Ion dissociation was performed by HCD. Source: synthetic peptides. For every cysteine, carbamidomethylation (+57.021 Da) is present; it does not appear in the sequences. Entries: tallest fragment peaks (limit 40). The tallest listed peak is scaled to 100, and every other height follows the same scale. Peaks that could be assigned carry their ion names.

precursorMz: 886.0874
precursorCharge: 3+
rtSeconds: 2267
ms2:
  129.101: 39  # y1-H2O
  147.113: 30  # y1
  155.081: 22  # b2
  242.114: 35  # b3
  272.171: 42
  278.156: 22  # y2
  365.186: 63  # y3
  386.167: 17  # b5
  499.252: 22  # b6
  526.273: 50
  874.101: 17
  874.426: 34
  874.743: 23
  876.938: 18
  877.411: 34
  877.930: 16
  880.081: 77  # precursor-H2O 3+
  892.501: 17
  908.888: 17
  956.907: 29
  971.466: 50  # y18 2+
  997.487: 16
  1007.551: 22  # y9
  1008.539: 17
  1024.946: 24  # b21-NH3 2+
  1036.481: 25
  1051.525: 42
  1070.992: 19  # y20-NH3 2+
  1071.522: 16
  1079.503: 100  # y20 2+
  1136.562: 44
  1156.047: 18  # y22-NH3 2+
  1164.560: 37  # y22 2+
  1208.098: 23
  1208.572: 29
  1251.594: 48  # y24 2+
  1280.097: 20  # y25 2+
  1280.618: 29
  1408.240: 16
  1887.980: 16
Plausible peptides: {"PGSSGLSESCSTANGEKDSITLISMK": "probable"}
Elemental formula: C107H182N30O44S2
Monoisotopic mass: 2655.2368 Da
Observed mass: 2655.240 Da
Residues whose order the peaks leave open: S7-E8, S9-K17, D18-I23